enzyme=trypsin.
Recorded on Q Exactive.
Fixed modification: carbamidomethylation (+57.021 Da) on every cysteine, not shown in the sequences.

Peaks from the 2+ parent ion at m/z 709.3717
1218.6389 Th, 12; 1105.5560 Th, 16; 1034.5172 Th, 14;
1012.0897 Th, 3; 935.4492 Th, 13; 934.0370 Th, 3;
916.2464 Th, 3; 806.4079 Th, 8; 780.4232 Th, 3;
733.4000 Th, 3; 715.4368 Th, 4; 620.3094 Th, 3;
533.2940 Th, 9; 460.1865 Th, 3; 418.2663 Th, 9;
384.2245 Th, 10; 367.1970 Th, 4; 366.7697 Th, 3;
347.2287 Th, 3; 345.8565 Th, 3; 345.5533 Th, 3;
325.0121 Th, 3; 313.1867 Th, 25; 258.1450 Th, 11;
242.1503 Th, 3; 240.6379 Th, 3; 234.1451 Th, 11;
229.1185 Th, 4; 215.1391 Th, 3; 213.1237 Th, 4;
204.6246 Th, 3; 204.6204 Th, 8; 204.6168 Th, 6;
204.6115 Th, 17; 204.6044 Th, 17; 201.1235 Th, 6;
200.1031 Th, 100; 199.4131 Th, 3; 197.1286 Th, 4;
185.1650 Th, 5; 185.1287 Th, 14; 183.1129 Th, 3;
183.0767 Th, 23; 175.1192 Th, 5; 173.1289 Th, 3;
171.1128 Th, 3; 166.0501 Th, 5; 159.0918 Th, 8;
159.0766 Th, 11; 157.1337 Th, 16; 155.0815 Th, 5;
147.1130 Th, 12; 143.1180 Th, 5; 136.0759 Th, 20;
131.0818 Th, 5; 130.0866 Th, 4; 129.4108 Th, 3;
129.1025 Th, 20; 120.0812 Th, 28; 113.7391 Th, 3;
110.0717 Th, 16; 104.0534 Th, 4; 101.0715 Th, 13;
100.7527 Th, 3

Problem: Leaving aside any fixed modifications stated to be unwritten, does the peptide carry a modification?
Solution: No, there is none to report.

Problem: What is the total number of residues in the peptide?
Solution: 13 residues long.

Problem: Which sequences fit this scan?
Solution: AQIAVECLDALSK
How sure: 0.99

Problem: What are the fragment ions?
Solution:
- y1, 147.11
- y2, 234.15
- y3, 347.23
- y4, 418.27
- y5, 533.29
- y7, 806.41
- y8, 935.45
- y9, 1034.52
- y10, 1105.56
- y11, 1218.64
- b2, 200.10
- b3, 313.19
- b4, 384.22
- y1-H2O, 129.10
- y1-NH3, 130.09
- b2-NH3, 183.08
- b4-NH3, 367.20
- internal-AV-CO, 143.12
- internal-IA-CO, 157.13
- internal-AV, 171.11
- internal-LS-CO, 173.13
- internal-LS-H2O, 183.11
- internal-IA, 185.13
- internal-LS, 201.12
- internal-VE, 229.12
- internal-QI, 242.15
- internal-AVEC, 460.19
- immonium Q, 101.07

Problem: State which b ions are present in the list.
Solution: b2, b3 and b4.